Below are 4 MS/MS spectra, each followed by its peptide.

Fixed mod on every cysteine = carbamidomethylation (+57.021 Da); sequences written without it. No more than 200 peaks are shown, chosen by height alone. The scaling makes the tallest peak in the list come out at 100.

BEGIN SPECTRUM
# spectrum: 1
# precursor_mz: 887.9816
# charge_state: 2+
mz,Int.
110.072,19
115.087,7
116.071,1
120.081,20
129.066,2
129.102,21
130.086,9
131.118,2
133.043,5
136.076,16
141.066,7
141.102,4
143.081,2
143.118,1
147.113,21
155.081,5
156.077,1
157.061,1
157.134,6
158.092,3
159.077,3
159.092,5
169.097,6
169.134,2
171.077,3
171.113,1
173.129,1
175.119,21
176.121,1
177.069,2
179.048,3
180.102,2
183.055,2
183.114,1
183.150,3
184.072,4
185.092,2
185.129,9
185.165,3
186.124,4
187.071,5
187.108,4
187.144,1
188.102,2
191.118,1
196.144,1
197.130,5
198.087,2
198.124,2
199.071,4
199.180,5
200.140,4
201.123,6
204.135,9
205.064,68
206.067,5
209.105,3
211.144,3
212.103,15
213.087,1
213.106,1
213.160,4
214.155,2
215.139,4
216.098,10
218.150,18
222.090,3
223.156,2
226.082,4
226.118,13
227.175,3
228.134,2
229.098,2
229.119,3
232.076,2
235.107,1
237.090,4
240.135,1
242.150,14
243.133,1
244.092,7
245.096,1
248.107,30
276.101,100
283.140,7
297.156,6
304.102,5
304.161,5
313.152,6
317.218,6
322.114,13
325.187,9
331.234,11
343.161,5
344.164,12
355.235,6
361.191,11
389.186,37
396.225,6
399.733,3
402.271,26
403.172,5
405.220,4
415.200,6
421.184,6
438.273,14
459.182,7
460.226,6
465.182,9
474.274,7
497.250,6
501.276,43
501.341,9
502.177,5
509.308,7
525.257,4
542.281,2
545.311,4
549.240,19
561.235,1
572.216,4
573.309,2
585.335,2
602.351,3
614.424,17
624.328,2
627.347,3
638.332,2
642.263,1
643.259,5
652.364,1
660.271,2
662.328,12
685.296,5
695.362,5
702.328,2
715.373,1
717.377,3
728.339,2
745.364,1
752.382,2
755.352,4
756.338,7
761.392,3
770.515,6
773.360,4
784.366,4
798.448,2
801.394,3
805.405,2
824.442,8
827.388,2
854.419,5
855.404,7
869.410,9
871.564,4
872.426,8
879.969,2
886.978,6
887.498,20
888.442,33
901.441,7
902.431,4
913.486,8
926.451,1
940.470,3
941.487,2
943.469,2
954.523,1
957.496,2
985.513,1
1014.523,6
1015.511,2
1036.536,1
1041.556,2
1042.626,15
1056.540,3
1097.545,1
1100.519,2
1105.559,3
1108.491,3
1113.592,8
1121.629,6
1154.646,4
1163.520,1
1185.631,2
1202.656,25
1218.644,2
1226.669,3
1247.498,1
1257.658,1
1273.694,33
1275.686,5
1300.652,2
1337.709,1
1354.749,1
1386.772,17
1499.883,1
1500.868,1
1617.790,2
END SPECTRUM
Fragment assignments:
147.11  y1 +K
218.15  y2 +A
331.23  y3 +L
402.27  y4 +A
501.34  y5 +V
614.42  y6 +L
770.52  y8 +GV
871.56  y9 +T
1042.63  y11 +GN
1202.66  y12 +C
1273.69  y13 +A
1386.77  y14 +L
205.06  b2 +M(+15.99)G
276.10  b3 +A
389.19  b4 +L
573.31  b6 +LA
129.10  y1-H2O
130.09  y1-NH3
200.14  y2-H2O
201.12  y2-NH3
1185.63  y12-NH3
141.07  b2-CH4SO
212.10  b3-CH4SO
325.19  b4-CH4SO
438.27  b5-CH4SO
509.31  b6-CH4SO
1097.55  b12-CH4SO
177.07  a2
248.11  a3
361.19  a4
545.31  a6
129.07  int(GA)
143.12  int(VA-CO)
157.13  int(AL-CO)
159.08  int(TG)
171.11  int(VA)
185.13  int(AL)
185.17  int(VL-CO)
188.10  int(NT-CO)
198.09  int(NT-H2O)
199.18  int(LL-CO)
213.16  int(VL)
216.10  int(NT)
227.18  int(LL)
232.08  int(AC)
242.15  int(GAL)
355.24  int(GALL)
133.04  immonium C(cam)
206.07  b2 isotope
213.11  b3-CH4SO isotope
Best hit: M(+15.99)GALLACGNTGVLVALAK
Probability correct: 0.99
Competing matches: none found

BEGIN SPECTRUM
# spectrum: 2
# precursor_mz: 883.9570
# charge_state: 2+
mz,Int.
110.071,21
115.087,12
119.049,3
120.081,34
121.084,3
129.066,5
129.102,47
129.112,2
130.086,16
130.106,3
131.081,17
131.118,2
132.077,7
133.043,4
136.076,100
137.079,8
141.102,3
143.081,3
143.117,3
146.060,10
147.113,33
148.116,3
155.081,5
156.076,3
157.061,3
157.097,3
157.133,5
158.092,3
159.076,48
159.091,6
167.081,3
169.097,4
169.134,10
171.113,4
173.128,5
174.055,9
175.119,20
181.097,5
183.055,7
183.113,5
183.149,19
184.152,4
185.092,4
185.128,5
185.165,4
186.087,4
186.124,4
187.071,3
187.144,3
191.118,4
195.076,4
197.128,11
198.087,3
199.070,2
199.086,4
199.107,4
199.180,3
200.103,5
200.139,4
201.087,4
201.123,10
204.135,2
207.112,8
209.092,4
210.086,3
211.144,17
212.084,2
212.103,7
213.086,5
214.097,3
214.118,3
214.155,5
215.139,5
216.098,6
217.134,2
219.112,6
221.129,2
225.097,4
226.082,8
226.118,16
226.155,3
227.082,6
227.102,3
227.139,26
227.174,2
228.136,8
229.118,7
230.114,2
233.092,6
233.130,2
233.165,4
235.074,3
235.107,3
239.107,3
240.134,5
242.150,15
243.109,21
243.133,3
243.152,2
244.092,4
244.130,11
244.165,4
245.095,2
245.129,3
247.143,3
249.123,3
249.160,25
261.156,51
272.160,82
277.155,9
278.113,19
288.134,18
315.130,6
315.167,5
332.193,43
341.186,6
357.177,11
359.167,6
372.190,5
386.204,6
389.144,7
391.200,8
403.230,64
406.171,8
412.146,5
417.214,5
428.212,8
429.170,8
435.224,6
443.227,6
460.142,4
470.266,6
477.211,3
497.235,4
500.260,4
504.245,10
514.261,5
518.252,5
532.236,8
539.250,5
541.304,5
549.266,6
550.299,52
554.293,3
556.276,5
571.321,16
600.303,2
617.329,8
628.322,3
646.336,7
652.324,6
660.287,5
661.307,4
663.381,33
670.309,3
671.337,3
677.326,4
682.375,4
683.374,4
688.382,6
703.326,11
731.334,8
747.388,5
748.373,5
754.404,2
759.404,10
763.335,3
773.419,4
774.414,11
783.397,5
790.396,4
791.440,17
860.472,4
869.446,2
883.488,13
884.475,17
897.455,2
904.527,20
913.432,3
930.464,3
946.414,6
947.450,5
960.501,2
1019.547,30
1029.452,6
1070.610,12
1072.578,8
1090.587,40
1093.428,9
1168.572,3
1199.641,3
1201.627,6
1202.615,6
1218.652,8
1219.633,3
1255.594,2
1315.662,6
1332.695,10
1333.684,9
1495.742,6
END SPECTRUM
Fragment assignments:
147.11  y1 +K
261.16  y2 +N
332.19  y3 +A
403.23  y4 +A
550.30  y5 +F
663.38  y6 +L
791.44  y7 +Q
904.53  y8 +L
1019.55  y9 +D
1090.59  y10 +A
1218.65  y11 +Q
1332.70  y12 +N
1495.74  y13 +Y
159.08  b2 +SA
272.16  b3 +L
435.22  b4 +Y
549.27  b5 +N
677.33  b6 +Q
129.10  y1-H2O
130.09  y1-NH3
244.13  y2-NH3
315.17  y3-NH3
386.20  y4-NH3
774.41  y7-NH3
1072.58  y10-H2O
1201.63  y11-NH3
1315.66  y12-NH3
417.21  b4-H2O
532.24  b5-NH3
731.33  b7-NH3
131.08  a2
244.17  a3
115.09  int(AA-CO)
143.08  int(AA)
157.13  int(AL-CO)
158.09  int(AN-CO)
185.13  int(AL)
186.09  int(AN)
187.07  int(AD)
191.12  int(FA-CO)
200.10  int(QA)
201.12  int(DL-CO)
214.16  int(LQ-CO)
219.11  int(FA)
229.12  int(DL)
242.15  int(LQ)
243.11  int(NQ)
249.16  int(LY-CO)
277.16  int(LY)
278.11  int(YN)
315.13  int(QAD)
357.18  int(DLQ)
391.20  int(LYN)
406.17  int(YNQ)
428.21  int(QADL)
429.17  int(NQAD)
477.21  int(YNQA)
120.08  immonium F
136.08  immonium Y
121.08  immonium F isotope
130.11  y1-H2O isotope
137.08  immonium Y isotope
148.12  y1 isotope
243.15  int(LQ) isotope
Best hit: SALYNQADLQLFAANK
Probability correct: 0.99
Competing matches: none found

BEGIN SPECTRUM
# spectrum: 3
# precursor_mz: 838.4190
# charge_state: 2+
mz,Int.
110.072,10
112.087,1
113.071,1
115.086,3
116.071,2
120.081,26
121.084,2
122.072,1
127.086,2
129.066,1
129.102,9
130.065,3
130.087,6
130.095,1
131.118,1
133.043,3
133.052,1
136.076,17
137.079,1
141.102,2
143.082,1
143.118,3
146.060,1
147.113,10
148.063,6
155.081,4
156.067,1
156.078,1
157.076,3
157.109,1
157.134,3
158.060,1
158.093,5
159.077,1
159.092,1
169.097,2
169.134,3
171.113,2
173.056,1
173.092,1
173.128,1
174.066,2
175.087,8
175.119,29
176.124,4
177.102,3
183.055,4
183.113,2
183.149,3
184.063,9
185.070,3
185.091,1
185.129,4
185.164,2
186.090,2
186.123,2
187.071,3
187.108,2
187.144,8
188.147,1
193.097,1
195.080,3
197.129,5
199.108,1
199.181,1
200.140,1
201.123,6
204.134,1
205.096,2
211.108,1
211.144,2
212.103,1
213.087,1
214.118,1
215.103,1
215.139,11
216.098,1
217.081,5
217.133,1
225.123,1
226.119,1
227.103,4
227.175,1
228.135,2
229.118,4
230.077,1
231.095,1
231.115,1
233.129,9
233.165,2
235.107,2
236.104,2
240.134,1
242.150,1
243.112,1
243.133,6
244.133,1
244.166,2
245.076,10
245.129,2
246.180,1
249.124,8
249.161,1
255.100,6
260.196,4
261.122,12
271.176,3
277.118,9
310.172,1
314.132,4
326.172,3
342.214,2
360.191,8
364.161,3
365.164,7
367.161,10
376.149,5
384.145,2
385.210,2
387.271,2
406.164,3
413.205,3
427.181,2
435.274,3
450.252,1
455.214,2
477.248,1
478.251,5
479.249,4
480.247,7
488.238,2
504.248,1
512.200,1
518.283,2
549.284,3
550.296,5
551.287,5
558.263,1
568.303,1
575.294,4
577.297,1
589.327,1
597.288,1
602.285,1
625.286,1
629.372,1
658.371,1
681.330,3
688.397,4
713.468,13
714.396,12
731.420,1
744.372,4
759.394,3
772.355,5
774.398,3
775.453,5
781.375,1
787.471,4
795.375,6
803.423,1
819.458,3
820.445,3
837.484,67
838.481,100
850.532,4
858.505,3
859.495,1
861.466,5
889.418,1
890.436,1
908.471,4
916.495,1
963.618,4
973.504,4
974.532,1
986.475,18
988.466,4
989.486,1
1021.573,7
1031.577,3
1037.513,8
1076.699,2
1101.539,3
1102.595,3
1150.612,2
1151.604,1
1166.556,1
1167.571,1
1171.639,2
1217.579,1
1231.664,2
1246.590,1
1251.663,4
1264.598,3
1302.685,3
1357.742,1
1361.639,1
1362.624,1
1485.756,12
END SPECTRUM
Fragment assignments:
175.12  y1 +R
387.27  y3 +VI
589.33  y5 +SD
688.40  y6 +V
787.47  y7 +V
858.51  y8 +A
1021.57  y9 +Y
1150.61  y10 +E
1251.66  y11 +T
205.10  b2 +GF
157.11  y1-H2O
158.09  y1-NH3
271.18  y2-NH3
177.10  a2
112.09  immonium R-NH3
120.08  immonium F
136.08  immonium Y
121.08  immonium F isotope
137.08  immonium Y isotope
176.12  y1 isotope
Best hit: GFGYTEYAVVSDVIR
Probability correct: 0.90
Competing matches: none found

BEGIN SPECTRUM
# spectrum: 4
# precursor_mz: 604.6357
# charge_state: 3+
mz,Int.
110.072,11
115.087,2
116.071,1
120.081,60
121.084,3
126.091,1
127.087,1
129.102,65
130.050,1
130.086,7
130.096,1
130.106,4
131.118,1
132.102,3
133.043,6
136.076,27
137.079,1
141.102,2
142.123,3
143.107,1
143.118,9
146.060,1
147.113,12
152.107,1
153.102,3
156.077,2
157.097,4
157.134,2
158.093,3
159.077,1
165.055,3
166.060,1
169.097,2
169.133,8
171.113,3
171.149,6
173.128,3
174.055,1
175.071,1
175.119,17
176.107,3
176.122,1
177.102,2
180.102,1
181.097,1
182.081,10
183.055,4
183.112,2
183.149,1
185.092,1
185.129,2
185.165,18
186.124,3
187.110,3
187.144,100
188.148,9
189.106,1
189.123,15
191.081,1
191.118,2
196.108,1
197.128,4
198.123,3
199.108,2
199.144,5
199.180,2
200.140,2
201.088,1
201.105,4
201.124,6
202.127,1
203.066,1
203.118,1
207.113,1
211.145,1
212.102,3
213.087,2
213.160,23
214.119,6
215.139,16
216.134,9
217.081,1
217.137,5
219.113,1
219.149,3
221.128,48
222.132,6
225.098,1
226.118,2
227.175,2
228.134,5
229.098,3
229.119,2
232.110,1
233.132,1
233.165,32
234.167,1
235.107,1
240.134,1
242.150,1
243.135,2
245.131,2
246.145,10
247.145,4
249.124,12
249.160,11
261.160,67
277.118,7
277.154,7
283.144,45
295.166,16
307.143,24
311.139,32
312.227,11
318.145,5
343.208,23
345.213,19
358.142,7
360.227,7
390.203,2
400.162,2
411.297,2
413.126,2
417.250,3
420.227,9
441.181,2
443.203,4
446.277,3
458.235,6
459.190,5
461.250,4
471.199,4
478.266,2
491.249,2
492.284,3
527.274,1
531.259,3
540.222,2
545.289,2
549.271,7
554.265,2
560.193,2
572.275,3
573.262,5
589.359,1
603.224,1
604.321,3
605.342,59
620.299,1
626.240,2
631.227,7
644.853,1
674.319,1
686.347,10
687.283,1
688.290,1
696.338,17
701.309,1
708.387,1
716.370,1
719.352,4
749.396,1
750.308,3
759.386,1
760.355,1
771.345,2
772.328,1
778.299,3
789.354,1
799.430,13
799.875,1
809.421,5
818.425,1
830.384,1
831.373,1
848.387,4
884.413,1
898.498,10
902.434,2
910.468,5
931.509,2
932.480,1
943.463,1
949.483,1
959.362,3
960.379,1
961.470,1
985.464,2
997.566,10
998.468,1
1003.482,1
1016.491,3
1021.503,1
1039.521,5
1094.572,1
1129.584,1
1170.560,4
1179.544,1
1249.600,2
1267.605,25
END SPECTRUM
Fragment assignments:
147.11  y1 +K
307.14  y2 +C
420.23  y3 +I
549.27  y4 +E
696.34  y5 +F
809.42  y6 +L
910.47  y7 +T
1039.52  y8 +E
1170.56  y9 +M
1267.61  y10 +P
215.14  b2 +TL
545.29  b5 +DSK
902.43  b8 +PME
1003.48  b9 +T
129.10  y1-H2O
130.09  y1-NH3
531.26  y4-H2O
1021.50  y8-H2O
1249.60  y10-H2O
197.13  b2-H2O
884.41  b8-H2O
443.20  b8-NH3^2
985.46  b9-H2O
187.14  a2
358.14  int(PME)
390.20  int(LFE)
459.19  int(PMET)
491.25  int(ETLF)
572.28  int(PMETL)
120.08  immonium F
133.04  immonium C(cam)
121.08  immonium F isotope
188.15  a2 isotope
Best hit: TLDSKPMETLFEICK
Probability correct: 0.99
Competing matches: none found

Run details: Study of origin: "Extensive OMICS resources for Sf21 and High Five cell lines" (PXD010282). Species in the dataset: Spodoptera frugiperda and Trichoplusia ni. Digestion: trypsin. The software merged each recognised isotope cluster into one peak at charge 1.